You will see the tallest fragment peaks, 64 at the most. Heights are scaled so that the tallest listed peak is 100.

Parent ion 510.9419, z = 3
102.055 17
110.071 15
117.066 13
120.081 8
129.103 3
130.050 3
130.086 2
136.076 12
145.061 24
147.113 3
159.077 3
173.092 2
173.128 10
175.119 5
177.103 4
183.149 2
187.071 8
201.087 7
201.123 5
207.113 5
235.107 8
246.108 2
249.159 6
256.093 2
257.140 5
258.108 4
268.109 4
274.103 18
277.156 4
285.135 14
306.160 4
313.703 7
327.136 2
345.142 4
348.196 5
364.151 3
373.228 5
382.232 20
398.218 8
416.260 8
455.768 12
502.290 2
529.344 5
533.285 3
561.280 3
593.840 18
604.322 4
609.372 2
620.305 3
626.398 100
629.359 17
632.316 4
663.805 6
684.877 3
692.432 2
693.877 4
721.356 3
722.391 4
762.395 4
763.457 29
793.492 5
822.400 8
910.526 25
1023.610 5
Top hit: SGEAYIFHPIAVAR
Estimated confidence: 0.99
Runners-up: -
Modifications: none; Chemical formula: C71H107N19O19; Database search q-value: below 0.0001; Source protein: (P)ppGpp synthetase I, SpoT/RelA (Celly_0277, F0RH74)
Marked peaks:
102.055 → E immonium
110.071 → H immonium
117.066 → a2
120.081 → F immonium
136.076 → Y immonium
145.061 → b2
159.077 → int GE-CO
173.092 → int EA-CO
175.119 → y1
187.071 → int GE
201.087 → int EA
207.113 → int AY-CO
235.107 → int AY
246.108 → a3
249.159 → int YI-CO
256.093 → b3-H2O
257.140 → int FH-CO
258.108 → int GEA
274.103 → b3
277.156 → int YI
285.135 → int FH
313.703 → y6++
345.142 → b4
364.151 → int EAY
382.232 → y7++
398.218 → int IFH
416.260 → y4
455.768 → y8++
529.344 → y5
561.280 → int YIFH
593.840 → y10++
609.372 → y6-NH3
626.398 → y6
629.359 → y11++
684.877 → y12-H2O++
693.877 → y12++
722.391 → y13++
763.457 → y7
910.526 → y8
1023.610 → y9

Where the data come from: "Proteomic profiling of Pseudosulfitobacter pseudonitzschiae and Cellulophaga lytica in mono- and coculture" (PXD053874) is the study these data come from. Organisms in this study: Cellulophaga lytica and Pseudosulfitobacter pseudonitzschiae. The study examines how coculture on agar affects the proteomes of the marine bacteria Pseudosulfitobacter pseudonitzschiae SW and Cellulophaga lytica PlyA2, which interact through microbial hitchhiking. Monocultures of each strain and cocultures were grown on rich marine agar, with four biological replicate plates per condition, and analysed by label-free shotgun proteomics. Recorded for this sample: material: cells from agar colonies; medium: RMAR agar (1.2% agar). Digestion of the proteins employed trypsin. These are HCD spectra acquired on Orbitrap Exploris 480.